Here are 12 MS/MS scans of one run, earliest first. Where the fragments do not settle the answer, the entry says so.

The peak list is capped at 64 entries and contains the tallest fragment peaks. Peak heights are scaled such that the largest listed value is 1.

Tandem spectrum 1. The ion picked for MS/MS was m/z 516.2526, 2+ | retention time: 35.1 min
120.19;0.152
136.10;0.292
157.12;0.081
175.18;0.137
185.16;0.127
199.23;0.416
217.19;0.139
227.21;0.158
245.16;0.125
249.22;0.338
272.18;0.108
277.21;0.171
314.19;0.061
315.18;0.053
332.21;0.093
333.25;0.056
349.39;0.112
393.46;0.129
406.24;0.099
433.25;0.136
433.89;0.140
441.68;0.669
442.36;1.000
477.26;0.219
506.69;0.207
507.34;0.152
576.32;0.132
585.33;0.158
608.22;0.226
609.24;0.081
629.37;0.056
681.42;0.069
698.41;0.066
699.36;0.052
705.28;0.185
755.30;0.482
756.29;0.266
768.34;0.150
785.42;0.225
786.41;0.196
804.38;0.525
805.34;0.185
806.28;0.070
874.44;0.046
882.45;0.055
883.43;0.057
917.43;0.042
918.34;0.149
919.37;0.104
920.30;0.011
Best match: IYFMAGSSR - 0.99
Calculated monoisotopic mass: 1030.4906 Da
Backbone bonds with an ion: 6 of 8
Assignments:
120.19;0.152 [immonium F]
136.10;0.292 [immonium Y]
157.12;0.081 [y1-18]
175.18;0.137 [y1]
185.16;0.127 [unknown]
199.23;0.416 [unknown]
217.19;0.139 [unknown]
227.21;0.158 [unknown]
245.16;0.125 [y2-17]
249.22;0.338 [a2]
272.18;0.108 [unknown]
277.21;0.171 [b2]
314.19;0.061 [unknown]
315.18;0.053 [unknown]
332.21;0.093 [y3-17]
333.25;0.056 [unknown]
349.39;0.112 [y3]
393.46;0.129 [unknown]
406.24;0.099 [y4 or b3-18]
433.25;0.136 [unknown]
433.89;0.140 [unknown]
441.68;0.669 [unknown]
442.36;1.000 [unknown]
477.26;0.219 [y5]
506.69;0.207 [unknown]
507.34;0.152 [parent-18^2]
576.32;0.132 [unknown]
585.33;0.158 [unknown]
608.22;0.226 [y6]
609.24;0.081 [y6 13C]
629.37;0.056 [unknown]
681.42;0.069 [unknown]
698.41;0.066 [unknown]
699.36;0.052 [unknown]
705.28;0.185 [unknown]
755.30;0.482 [y7]
756.29;0.266 [y7 13C]
768.34;0.150 [unknown]
785.42;0.225 [unknown]
786.41;0.196 [unknown]
804.38;0.525 [unknown]
805.34;0.185 [unknown]
806.28;0.070 [unknown]
874.44;0.046 [unknown]
882.45;0.055 [unknown]
883.43;0.057 [unknown]
917.43;0.042 [unknown]
918.34;0.149 [y8]
919.37;0.104 [y8 13C]
920.30;0.011 [unknown]

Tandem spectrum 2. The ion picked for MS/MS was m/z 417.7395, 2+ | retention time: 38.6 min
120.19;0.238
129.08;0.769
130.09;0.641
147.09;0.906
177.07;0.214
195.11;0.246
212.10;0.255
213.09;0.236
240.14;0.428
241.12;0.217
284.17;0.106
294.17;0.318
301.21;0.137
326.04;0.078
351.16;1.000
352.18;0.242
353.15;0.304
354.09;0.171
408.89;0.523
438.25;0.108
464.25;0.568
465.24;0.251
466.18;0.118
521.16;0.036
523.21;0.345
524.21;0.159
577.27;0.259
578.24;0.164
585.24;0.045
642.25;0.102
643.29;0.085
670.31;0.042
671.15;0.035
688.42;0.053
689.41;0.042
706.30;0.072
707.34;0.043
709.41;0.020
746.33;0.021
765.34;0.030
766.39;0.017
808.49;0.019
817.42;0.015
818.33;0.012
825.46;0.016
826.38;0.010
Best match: QELLGFK - 0.99
Calculated monoisotopic mass: 833.4647 Da
Backbone bonds with an ion: 6 of 6
Protein match: Sorting nexin (snx5.S, A0A1L8G1U3)
Location: 373-379
Assignments:
120.19;0.238 [immonium F]
129.08;0.769 [y1-18]
130.09;0.641 [unknown]
147.09;0.906 [y1]
177.07;0.214 [unknown]
195.11;0.246 [unknown]
212.10;0.255 [unknown]
213.09;0.236 [unknown]
240.14;0.428 [b2-18]
241.12;0.217 [unknown]
284.17;0.106 [unknown]
294.17;0.318 [y2]
301.21;0.137 [unknown]
326.04;0.078 [unknown]
351.16;1.000 [y3]
352.18;0.242 [y3 13C]
353.15;0.304 [b3-18]
354.09;0.171 [unknown]
408.89;0.523 [parent-18^2]
438.25;0.108 [unknown]
464.25;0.568 [y4]
465.24;0.251 [unknown]
466.18;0.118 [unknown]
521.16;0.036 [unknown]
523.21;0.345 [b5-18]
524.21;0.159 [unknown]
577.27;0.259 [y5]
578.24;0.164 [unknown]
585.24;0.045 [unknown]
642.25;0.102 [unknown]
643.29;0.085 [unknown]
670.31;0.042 [b6-18]
671.15;0.035 [unknown]
688.42;0.053 [unknown]
689.41;0.042 [unknown]
706.30;0.072 [y6]
707.34;0.043 [y6 13C]
709.41;0.020 [unknown]
746.33;0.021 [unknown]
765.34;0.030 [unknown]
766.39;0.017 [unknown]
808.49;0.019 [unknown]
817.42;0.015 [unknown]
818.33;0.012 [unknown]
825.46;0.016 [unknown]
826.38;0.010 [unknown]

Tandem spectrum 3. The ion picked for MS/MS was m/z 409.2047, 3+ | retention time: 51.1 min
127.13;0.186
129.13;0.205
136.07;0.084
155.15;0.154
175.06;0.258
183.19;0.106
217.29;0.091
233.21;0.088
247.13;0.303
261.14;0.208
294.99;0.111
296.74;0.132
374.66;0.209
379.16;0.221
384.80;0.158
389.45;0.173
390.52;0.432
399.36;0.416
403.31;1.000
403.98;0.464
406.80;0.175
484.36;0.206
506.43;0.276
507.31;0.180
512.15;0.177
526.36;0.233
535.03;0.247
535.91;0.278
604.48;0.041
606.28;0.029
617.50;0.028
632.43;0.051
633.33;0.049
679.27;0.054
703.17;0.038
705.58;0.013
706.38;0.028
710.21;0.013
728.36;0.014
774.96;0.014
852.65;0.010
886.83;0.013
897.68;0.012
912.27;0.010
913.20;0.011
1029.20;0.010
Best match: KYDINATNMR - 0.50
Assignments:
127.13;0.186 [unknown]
129.13;0.205 [unknown]
136.07;0.084 [immonium Y]
155.15;0.154 [unknown]
175.06;0.258 [y1]
183.19;0.106 [unknown]
217.29;0.091 [unknown]
233.21;0.088 [unknown]
247.13;0.303 [unknown]
261.14;0.208 [unknown]
294.99;0.111 [unknown]
296.74;0.132 [y5^2]
374.66;0.209 [unknown]
379.16;0.221 [a3]
384.80;0.158 [unknown]
389.45;0.173 [unknown]
390.52;0.432 [unknown]
399.36;0.416 [unknown]
403.31;1.000 [parent-18^3]
403.98;0.464 [b7^2]
406.80;0.175 [unknown]
484.36;0.206 [unknown]
506.43;0.276 [unknown]
507.31;0.180 [unknown]
512.15;0.177 [unknown]
526.36;0.233 [b9^2]
535.03;0.247 [unknown]
535.91;0.278 [unknown]
604.48;0.041 [unknown]
606.28;0.029 [a5]
617.50;0.028 [unknown]
632.43;0.051 [unknown]
633.33;0.049 [unknown]
679.27;0.054 [unknown]
703.17;0.038 [unknown]
705.58;0.013 [unknown]
706.38;0.028 [y6]
710.21;0.013 [unknown]
728.36;0.014 [unknown]
774.96;0.014 [unknown]
852.65;0.010 [unknown]
886.83;0.013 [unknown]
897.68;0.012 [unknown]
912.27;0.010 [unknown]
913.20;0.011 [unknown]
1029.20;0.010 [unknown]

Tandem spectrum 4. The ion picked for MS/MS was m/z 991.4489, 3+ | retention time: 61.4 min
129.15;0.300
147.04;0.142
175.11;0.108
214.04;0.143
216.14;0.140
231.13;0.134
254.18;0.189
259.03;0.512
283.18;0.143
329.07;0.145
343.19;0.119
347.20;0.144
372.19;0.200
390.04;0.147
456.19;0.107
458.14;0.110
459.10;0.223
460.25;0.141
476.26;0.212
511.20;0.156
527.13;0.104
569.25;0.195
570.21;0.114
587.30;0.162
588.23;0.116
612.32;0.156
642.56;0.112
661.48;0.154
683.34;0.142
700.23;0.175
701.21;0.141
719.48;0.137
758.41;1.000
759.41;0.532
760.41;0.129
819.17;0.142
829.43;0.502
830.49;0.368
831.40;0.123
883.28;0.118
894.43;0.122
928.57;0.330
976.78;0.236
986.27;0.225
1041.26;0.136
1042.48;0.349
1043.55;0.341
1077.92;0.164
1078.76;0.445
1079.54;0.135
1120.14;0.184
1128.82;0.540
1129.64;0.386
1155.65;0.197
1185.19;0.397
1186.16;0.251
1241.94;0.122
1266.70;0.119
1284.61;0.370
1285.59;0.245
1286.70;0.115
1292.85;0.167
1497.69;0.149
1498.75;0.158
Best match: not identified

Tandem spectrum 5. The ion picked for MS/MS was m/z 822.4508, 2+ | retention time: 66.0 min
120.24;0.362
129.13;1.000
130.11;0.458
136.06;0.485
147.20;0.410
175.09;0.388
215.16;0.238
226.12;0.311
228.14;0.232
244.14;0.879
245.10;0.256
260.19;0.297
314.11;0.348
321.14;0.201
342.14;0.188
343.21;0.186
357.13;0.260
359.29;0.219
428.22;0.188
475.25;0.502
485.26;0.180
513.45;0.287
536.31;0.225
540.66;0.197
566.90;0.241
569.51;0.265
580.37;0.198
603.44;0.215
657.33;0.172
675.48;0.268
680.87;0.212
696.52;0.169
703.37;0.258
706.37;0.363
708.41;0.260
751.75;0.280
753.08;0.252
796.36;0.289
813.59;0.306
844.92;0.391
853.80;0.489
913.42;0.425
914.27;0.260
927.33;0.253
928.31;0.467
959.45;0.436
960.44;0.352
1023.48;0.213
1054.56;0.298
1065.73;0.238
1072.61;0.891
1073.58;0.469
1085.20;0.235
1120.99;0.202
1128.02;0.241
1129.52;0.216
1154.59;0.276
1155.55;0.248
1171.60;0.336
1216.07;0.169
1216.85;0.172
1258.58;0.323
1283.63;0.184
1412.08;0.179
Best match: LGAGSSVIENLQSQLK - 0.95
Calculated monoisotopic mass: 1642.8890 Da
Backbone bonds with an ion: 9 of 15
Assignments:
120.24;0.362 [unknown]
129.13;1.000 [y1-18]
130.11;0.458 [unknown]
136.06;0.485 [unknown]
147.20;0.410 [y1]
175.09;0.388 [unknown]
215.16;0.238 [unknown]
226.12;0.311 [unknown]
228.14;0.232 [unknown]
244.14;0.879 [unknown]
245.10;0.256 [unknown]
260.19;0.297 [y2]
314.11;0.348 [unknown]
321.14;0.201 [unknown]
342.14;0.188 [unknown]
343.21;0.186 [unknown]
357.13;0.260 [unknown]
359.29;0.219 [unknown]
428.22;0.188 [unknown]
475.25;0.502 [y4]
485.26;0.180 [unknown]
513.45;0.287 [unknown]
536.31;0.225 [unknown]
540.66;0.197 [unknown]
566.90;0.241 [unknown]
569.51;0.265 [unknown]
580.37;0.198 [unknown]
603.44;0.215 [y5]
657.33;0.172 [a8]
675.48;0.268 [unknown]
680.87;0.212 [unknown]
696.52;0.169 [unknown]
703.37;0.258 [unknown]
706.37;0.363 [unknown]
708.41;0.260 [unknown]
751.75;0.280 [unknown]
753.08;0.252 [unknown]
796.36;0.289 [b9-18]
813.59;0.306 [parent-18^2]
844.92;0.391 [unknown]
853.80;0.489 [unknown]
913.42;0.425 [unknown]
914.27;0.260 [unknown]
927.33;0.253 [unknown]
928.31;0.467 [b10]
959.45;0.436 [y8]
960.44;0.352 [unknown]
1023.48;0.213 [b11-18]
1054.56;0.298 [y9-18]
1065.73;0.238 [unknown]
1072.61;0.891 [y9]
1073.58;0.469 [y9 13C]
1085.20;0.235 [unknown]
1120.99;0.202 [unknown]
1128.02;0.241 [unknown]
1129.52;0.216 [unknown]
1154.59;0.276 [y10-17]
1155.55;0.248 [y10-17 13C]
1171.60;0.336 [y10]
1216.07;0.169 [unknown]
1216.85;0.172 [unknown]
1258.58;0.323 [y11]
1283.63;0.184 [unknown]
1412.08;0.179 [unknown]

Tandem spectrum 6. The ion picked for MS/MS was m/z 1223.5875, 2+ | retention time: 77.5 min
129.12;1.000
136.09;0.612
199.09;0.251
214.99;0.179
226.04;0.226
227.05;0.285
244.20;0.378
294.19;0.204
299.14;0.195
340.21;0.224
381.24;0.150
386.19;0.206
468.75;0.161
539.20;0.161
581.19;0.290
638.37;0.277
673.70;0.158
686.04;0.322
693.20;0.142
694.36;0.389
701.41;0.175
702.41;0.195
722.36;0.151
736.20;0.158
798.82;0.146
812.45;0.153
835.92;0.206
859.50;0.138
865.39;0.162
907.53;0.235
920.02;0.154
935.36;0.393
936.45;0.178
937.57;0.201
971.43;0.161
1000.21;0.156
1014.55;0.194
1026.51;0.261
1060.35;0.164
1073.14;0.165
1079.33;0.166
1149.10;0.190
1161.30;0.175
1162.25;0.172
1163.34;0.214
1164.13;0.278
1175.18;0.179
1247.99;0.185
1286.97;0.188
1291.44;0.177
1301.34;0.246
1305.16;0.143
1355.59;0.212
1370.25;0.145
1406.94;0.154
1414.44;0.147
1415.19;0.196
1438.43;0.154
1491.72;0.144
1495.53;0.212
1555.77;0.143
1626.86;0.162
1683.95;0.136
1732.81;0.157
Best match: unknown

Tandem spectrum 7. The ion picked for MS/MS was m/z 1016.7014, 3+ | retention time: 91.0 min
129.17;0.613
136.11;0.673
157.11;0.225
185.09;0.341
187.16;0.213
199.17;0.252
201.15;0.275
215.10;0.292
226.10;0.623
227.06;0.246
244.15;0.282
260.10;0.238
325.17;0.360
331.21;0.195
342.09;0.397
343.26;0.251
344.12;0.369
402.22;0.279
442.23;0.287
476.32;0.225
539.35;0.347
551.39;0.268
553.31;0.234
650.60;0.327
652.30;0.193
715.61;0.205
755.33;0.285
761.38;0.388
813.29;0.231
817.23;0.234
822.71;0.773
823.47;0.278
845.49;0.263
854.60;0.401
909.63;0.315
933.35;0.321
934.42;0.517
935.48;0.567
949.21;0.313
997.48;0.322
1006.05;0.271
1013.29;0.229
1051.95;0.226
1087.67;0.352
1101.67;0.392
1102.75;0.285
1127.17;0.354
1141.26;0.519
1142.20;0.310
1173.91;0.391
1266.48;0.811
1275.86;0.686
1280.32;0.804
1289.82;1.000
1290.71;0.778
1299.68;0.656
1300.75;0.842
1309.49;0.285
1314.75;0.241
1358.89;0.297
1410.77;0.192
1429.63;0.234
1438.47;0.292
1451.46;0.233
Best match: no reliable match

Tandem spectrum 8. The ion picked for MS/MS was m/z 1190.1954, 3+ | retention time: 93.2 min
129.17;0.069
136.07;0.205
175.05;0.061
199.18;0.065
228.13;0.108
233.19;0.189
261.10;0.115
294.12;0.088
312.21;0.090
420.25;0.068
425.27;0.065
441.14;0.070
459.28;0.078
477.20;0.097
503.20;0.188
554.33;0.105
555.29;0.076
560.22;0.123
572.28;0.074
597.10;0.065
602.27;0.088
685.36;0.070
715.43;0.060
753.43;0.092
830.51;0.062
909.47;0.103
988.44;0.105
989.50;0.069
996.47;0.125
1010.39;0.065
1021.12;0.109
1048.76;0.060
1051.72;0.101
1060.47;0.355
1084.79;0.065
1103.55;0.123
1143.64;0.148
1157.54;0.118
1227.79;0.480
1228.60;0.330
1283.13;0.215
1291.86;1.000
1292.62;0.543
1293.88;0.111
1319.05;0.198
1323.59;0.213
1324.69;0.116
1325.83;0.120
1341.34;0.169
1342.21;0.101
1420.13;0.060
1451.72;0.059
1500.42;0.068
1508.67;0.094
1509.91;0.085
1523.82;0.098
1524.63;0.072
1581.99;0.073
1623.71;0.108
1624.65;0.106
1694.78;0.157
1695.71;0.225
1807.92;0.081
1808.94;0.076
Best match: unknown

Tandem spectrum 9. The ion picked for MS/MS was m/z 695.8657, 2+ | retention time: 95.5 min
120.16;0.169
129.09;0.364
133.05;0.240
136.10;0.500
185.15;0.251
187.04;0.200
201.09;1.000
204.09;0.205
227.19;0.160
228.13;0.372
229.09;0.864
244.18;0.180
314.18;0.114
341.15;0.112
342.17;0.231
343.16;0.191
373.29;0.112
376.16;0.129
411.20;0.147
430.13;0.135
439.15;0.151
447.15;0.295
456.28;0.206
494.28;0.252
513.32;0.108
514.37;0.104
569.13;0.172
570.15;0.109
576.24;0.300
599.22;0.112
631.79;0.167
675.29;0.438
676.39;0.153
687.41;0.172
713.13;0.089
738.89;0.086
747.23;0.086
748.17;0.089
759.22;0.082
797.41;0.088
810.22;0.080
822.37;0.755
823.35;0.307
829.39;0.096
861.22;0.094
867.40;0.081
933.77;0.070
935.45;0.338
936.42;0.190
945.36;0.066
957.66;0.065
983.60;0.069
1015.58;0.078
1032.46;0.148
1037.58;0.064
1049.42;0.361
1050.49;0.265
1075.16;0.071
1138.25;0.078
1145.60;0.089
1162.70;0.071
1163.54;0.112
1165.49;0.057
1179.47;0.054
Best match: VELVQLKSDECK - 0.25
Assignments:
120.16;0.169 [unknown]
129.09;0.364 [y1-18]
133.05;0.240 [unknown]
136.10;0.500 [unknown]
185.15;0.251 [unknown]
187.04;0.200 [unknown]
201.09;1.000 [a2]
204.09;0.205 [unknown]
227.19;0.160 [unknown]
228.13;0.372 [unknown]
229.09;0.864 [b2]
244.18;0.180 [unknown]
314.18;0.114 [a3]
341.15;0.112 [unknown]
342.17;0.231 [b3]
343.16;0.191 [unknown]
373.29;0.112 [unknown]
376.16;0.129 [unknown]
411.20;0.147 [unknown]
430.13;0.135 [unknown]
439.15;0.151 [unknown]
447.15;0.295 [unknown]
456.28;0.206 [unknown]
494.28;0.252 [y4]
513.32;0.108 [unknown]
514.37;0.104 [unknown]
569.13;0.172 [unknown]
570.15;0.109 [unknown]
576.24;0.300 [unknown]
599.22;0.112 [unknown]
631.79;0.167 [unknown]
675.29;0.438 [unknown]
676.39;0.153 [unknown]
687.41;0.172 [unknown]
713.13;0.089 [unknown]
738.89;0.086 [unknown]
747.23;0.086 [unknown]
748.17;0.089 [unknown]
759.22;0.082 [unknown]
797.41;0.088 [unknown]
810.22;0.080 [unknown]
822.37;0.755 [y7]
823.35;0.307 [y7 13C]
829.39;0.096 [unknown]
861.22;0.094 [unknown]
867.40;0.081 [unknown]
933.77;0.070 [unknown]
935.45;0.338 [unknown]
936.42;0.190 [unknown]
945.36;0.066 [unknown]
957.66;0.065 [unknown]
983.60;0.069 [unknown]
1015.58;0.078 [unknown]
1032.46;0.148 [y9-17]
1037.58;0.064 [unknown]
1049.42;0.361 [y9]
1050.49;0.265 [y9 13C]
1075.16;0.071 [unknown]
1138.25;0.078 [unknown]
1145.60;0.089 [y10-17]
1162.70;0.071 [y10]
1163.54;0.112 [unknown]
1165.49;0.057 [unknown]
1179.47;0.054 [unknown]

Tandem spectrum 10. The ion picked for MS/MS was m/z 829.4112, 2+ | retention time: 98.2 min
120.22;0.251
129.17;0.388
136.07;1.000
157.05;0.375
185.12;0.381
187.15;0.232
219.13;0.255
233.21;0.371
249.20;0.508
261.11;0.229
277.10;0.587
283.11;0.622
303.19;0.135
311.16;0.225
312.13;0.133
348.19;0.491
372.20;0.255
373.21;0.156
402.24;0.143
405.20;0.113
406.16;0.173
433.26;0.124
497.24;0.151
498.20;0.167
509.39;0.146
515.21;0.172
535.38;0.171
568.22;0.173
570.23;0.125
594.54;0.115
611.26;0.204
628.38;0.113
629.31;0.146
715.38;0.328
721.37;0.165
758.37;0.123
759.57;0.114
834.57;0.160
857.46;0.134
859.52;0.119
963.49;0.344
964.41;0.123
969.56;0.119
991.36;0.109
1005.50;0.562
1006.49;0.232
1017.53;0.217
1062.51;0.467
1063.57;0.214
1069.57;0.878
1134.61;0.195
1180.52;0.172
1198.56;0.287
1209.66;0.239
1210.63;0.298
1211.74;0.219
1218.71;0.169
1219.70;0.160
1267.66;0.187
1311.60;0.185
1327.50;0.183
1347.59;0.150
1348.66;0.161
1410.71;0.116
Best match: FYEGVVELCLSAAEK - 0.95
Calculated monoisotopic mass: 1656.8069 Da
Backbone bonds with an ion: 8 of 14
Protein match: Nuclear pore complex protein Nup155 (nup155.L, Q7ZWL0)
Location: 922-936
Assignments:
120.22;0.251 [unknown]
129.17;0.388 [y1-18]
136.07;1.000 [immonium Y]
157.05;0.375 [unknown]
185.12;0.381 [unknown]
187.15;0.232 [unknown]
219.13;0.255 [unknown]
233.21;0.371 [unknown]
249.20;0.508 [unknown]
261.11;0.229 [unknown]
277.10;0.587 [unknown]
283.11;0.622 [a2]
303.19;0.135 [unknown]
311.16;0.225 [b2]
312.13;0.133 [unknown]
348.19;0.491 [unknown]
372.20;0.255 [unknown]
373.21;0.156 [unknown]
402.24;0.143 [unknown]
405.20;0.113 [unknown]
406.16;0.173 [unknown]
433.26;0.124 [unknown]
497.24;0.151 [b4]
498.20;0.167 [unknown]
509.39;0.146 [unknown]
515.21;0.172 [unknown]
535.38;0.171 [unknown]
568.22;0.173 [a5]
570.23;0.125 [unknown]
594.54;0.115 [unknown]
611.26;0.204 [unknown]
628.38;0.113 [unknown]
629.31;0.146 [unknown]
715.38;0.328 [unknown]
721.37;0.165 [y7]
758.37;0.123 [unknown]
759.57;0.114 [unknown]
834.57;0.160 [y8]
857.46;0.134 [unknown]
859.52;0.119 [unknown]
963.49;0.344 [y9]
964.41;0.123 [y9 13C]
969.56;0.119 [unknown]
991.36;0.109 [unknown]
1005.50;0.562 [unknown]
1006.49;0.232 [unknown]
1017.53;0.217 [unknown]
1062.51;0.467 [y10]
1063.57;0.214 [y10 13C]
1069.57;0.878 [unknown]
1134.61;0.195 [unknown]
1180.52;0.172 [unknown]
1198.56;0.287 [unknown]
1209.66;0.239 [unknown]
1210.63;0.298 [unknown]
1211.74;0.219 [unknown]
1218.71;0.169 [y12]
1219.70;0.160 [y12 13C]
1267.66;0.187 [unknown]
1311.60;0.185 [b12]
1327.50;0.183 [unknown]
1347.59;0.150 [y13]
1348.66;0.161 [unknown]
1410.71;0.116 [unknown]

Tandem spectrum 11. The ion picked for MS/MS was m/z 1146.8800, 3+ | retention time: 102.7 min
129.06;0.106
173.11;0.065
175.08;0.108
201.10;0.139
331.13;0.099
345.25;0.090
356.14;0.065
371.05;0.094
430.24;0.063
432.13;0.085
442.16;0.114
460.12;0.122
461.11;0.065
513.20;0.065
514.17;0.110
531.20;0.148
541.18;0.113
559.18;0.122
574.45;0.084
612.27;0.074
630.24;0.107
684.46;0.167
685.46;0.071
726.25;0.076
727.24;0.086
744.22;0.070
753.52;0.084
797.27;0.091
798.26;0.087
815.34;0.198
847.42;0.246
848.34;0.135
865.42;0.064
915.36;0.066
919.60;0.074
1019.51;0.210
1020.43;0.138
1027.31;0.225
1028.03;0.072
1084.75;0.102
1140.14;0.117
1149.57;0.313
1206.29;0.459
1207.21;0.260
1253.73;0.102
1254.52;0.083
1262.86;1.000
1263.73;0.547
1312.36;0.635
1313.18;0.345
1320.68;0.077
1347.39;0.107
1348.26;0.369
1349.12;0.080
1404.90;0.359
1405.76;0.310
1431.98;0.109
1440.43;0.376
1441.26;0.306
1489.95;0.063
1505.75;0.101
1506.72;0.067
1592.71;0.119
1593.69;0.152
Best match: not identified

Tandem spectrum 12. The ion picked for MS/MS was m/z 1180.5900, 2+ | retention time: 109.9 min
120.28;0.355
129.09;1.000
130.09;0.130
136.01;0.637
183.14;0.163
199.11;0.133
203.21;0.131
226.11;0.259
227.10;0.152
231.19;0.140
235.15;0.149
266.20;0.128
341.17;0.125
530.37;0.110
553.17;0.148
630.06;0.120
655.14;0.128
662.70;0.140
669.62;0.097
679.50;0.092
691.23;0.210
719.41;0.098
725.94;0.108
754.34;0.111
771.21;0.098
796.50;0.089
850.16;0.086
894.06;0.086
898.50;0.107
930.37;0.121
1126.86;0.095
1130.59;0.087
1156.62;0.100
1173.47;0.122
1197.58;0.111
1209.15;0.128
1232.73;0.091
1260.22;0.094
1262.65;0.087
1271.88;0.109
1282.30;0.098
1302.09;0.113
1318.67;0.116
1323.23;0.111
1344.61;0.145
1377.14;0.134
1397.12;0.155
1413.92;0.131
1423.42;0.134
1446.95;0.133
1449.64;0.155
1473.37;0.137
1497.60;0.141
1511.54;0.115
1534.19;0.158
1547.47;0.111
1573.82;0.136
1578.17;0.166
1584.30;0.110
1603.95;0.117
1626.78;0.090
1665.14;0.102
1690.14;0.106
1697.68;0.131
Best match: not identified

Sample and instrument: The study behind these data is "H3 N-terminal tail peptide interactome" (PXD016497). Sample: Xenopus laevis. Conditions of this sample: material: egg extract; extract: biotinylated H3.3 N-terminal tail peptide pull-down, streptavidin beads. The sample was digested using trypsin. Acquired on Orbitrap Fusion with HCD. Expect fragment mass errors of up to 0.5 m/z.